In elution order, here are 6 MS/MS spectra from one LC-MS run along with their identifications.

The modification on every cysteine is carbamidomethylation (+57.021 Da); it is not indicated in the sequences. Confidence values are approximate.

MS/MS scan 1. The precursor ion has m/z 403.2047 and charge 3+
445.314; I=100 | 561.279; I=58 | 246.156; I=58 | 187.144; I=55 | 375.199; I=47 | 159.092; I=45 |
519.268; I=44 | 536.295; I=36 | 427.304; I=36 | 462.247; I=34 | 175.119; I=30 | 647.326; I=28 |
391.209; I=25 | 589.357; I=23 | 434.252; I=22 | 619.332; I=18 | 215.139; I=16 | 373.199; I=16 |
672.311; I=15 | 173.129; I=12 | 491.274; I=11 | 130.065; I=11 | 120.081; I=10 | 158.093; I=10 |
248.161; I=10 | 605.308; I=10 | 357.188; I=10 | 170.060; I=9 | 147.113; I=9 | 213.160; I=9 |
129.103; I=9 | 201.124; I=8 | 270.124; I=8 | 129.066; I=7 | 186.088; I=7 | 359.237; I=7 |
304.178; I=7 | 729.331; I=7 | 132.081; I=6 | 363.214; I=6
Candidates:
- RFSAGQWEAR [0.99]
Bonds covered: 8 of 9 | Taxon: Homo sapiens | Precursor neutral mass: 1206.592 Da
Identified fragments: {"175.119": "y(1)", "246.156": "y(2)", "375.199": "y(3)", "561.279": "y(4)", "304.178": "b(2)", "391.209": "b(3)", "462.247": "b(4)", "519.268": "b(5)", "647.326": "b(6)", "158.093": "y(1)-NH3", "357.188": "y(3)-H2O", "672.311": "y(5)-NH3", "729.331": "y(6)-NH3", "373.199": "b(3)-H2O", "363.214": "a(3)", "434.252": "a(4)", "491.274": "a(5)", "619.332": "a(6)", "129.066": "internal AG", "186.088": "internal GQ", "120.081": "F immonium", "159.092": "W immonium"}

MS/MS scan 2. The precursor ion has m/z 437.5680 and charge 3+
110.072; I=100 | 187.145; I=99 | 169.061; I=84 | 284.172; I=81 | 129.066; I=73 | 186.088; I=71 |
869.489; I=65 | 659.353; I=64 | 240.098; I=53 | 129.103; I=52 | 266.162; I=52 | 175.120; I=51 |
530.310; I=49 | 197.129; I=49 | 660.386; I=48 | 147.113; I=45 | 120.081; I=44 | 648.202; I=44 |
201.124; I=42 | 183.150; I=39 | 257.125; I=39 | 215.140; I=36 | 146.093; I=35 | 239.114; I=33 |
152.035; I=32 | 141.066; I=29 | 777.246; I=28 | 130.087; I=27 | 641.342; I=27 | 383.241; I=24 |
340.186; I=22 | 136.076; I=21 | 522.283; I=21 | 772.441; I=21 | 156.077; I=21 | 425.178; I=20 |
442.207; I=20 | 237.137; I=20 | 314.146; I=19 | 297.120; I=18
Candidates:
- GQQQPLEFVHK [0.99]
Bonds covered: 9 of 10 | Taxon: Homo sapiens | Precursor neutral mass: 1309.682 Da
Identified fragments: {"147.113": "y(1)", "284.172": "y(2)", "383.241": "y(3)", "530.310": "y(4)", "659.353": "y(5)", "772.441": "y(6)", "869.489": "y(7)", "186.088": "b(2)", "314.146": "b(3)", "442.207": "b(4)", "129.103": "y(1)-H2O", "130.087": "y(1)-NH3", "266.162": "y(2)-H2O", "641.342": "y(5)-H2O", "169.061": "b(2)-NH3", "297.120": "b(3)-NH3", "425.178": "b(4)-NH3", "237.137": "internal VH", "257.125": "internal QQ", "340.186": "internal PLE", "110.072": "H immonium", "120.081": "F immonium"}

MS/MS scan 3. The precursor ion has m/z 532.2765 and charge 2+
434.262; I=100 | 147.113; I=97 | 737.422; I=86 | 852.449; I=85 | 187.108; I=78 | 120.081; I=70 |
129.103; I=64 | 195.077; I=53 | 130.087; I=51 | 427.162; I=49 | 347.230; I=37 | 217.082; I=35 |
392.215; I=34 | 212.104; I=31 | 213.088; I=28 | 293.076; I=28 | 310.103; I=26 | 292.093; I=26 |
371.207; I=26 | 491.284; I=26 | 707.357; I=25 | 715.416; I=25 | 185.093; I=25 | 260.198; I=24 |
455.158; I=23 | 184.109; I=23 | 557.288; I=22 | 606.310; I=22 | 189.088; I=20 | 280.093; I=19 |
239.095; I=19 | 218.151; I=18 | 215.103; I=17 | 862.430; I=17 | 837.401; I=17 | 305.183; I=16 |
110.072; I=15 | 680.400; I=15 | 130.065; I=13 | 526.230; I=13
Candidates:
- NPDGFVSSLK [0.99]
Bonds covered: 7 of 9 | Taxon: Homo sapiens | Precursor neutral mass: 1062.538 Da
Identified fragments: {"147.113": "y(1)", "260.198": "y(2)", "347.230": "y(3)", "434.262": "y(4)", "680.400": "y(6)", "737.422": "y(7)", "852.449": "y(8)", "212.104": "b(2)", "129.103": "y(1)-H2O", "130.087": "y(1)-NH3", "195.077": "b(2)-NH3", "310.103": "b(3)-NH3", "184.109": "a(2)", "185.093": "internal PD-CO", "187.108": "internal VS", "213.088": "internal PD", "120.081": "F immonium"}
Likely also present: DVRWPTETDVSSAK/3 at m/z 530.93, with b(2) 215.103, y(2) 218.151, y(3) 305.183, b(3) 371.207, y(4) 392.215, y(5) 491.284, b(4) 557.288, y(6) 606.310, y(7) 707.357

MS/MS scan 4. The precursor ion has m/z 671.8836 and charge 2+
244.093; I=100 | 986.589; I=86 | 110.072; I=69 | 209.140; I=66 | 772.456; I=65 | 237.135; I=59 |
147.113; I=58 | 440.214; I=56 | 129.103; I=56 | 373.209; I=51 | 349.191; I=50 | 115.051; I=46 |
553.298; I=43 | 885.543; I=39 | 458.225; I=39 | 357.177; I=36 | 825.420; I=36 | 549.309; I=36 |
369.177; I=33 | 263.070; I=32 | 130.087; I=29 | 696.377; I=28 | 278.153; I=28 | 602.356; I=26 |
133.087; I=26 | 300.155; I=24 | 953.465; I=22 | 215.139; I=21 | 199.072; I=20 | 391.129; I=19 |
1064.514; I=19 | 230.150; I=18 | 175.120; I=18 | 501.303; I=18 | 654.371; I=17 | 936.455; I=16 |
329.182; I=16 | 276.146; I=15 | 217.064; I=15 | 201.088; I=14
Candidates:
- (carb)-AEITLVATKPEK [0.99]
Bonds covered: 9 of 11 | Taxon: Homo sapiens | Precursor neutral mass: 1341.753 Da
Identified fragments: {"147.113": "y(1)", "373.209": "y(3)", "501.303": "y(4)", "602.356": "y(5)", "772.456": "y(7)", "885.543": "y(8)", "986.589": "y(9)", "115.051": "b(1)", "244.093": "b(2)", "357.177": "b(3)", "458.225": "b(4)", "129.103": "y(1)-H2O", "130.087": "y(1)-NH3", "440.214": "b(4)-H2O", "553.298": "b(5)-H2O", "329.182": "a(3)", "215.139": "internal IT", "230.150": "internal TK"}

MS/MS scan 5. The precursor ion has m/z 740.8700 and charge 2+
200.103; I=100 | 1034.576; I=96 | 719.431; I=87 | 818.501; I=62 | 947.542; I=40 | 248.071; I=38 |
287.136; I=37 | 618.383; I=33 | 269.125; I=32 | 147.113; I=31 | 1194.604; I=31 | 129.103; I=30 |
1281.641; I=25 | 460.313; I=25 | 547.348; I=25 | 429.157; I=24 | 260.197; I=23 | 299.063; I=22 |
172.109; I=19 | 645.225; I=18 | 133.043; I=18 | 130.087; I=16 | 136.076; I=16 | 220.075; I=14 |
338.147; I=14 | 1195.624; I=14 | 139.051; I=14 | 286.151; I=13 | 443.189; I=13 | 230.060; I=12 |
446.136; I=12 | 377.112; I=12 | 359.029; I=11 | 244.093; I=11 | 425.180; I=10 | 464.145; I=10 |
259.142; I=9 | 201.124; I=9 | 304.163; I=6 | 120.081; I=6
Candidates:
- (carb)-GVSCSEVTASSLIK [0.99]
Bonds covered: 11 of 13 | Taxon: Homo sapiens | Precursor neutral mass: 1479.725 Da
Identified fragments: {"147.113": "y(1)", "260.197": "y(2)", "460.313": "y(4)", "547.348": "y(5)", "618.383": "y(6)", "719.431": "y(7)", "818.501": "y(8)", "947.542": "y(9)", "1034.576": "y(10)", "1194.604": "y(11)", "1281.641": "y(12)", "200.103": "b(2)", "287.136": "b(3)", "129.103": "y(1)-H2O", "130.087": "y(1)-NH3", "269.125": "b(3)-H2O", "429.157": "b(4)-H2O", "645.225": "b(6)-H2O", "172.109": "a(2)", "259.142": "a(3)", "201.124": "internal VT", "220.075": "internal SC-CO", "230.060": "internal SC-H2O", "248.071": "internal SC", "377.112": "internal CSE", "464.145": "internal SCSE", "133.043": "C(cam) immonium"}

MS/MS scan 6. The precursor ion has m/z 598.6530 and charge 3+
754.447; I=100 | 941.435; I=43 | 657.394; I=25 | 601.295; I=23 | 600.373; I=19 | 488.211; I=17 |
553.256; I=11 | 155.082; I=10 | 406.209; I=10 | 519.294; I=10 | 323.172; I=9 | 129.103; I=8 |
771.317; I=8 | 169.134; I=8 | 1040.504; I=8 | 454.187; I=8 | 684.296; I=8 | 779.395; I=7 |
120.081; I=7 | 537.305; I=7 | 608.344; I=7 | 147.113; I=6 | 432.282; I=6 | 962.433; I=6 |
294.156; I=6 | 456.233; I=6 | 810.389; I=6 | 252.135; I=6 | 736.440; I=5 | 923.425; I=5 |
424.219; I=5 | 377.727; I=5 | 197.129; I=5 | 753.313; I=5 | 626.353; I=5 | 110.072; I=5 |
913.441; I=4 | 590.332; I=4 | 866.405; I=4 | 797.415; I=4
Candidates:
- GVHCVMSLGVPGPATLAK [0.99]
Bonds covered: 10 of 17 | Taxon: Homo sapiens | Precursor neutral mass: 1792.937 Da
Identified fragments: {"147.113": "y(1)", "432.282": "y(4)", "600.373": "y(6)", "657.394": "y(7)", "754.447": "y(8)", "377.727": "y(8)^2", "294.156": "b(3)", "454.187": "b(4)", "553.256": "b(5)", "684.296": "b(6)", "941.435": "b(9)", "1040.504": "b(10)", "736.440": "y(8)-H2O", "753.313": "b(7)-H2O", "866.405": "b(8)-H2O", "923.425": "b(9)-H2O", "129.103": "a(2)", "913.441": "a(9)", "155.082": "internal PG", "169.134": "internal VP-CO", "197.129": "internal VP", "252.135": "internal PGP", "323.172": "internal PGPA", "424.219": "internal PGPAT", "537.305": "internal PGPATL", "110.072": "H immonium"}

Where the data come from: Taxon: Homo sapiens. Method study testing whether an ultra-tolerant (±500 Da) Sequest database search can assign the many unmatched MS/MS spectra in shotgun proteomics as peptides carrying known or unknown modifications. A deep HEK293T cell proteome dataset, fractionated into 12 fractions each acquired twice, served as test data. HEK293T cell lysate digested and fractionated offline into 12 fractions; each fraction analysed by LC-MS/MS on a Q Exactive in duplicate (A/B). Recorded for this sample: strain: HEK293T; material: cells; method: Q Exactive, data-dependent MS/MS. Peptides were generated by digestion with trypsin. Which fragmentation method? HCD.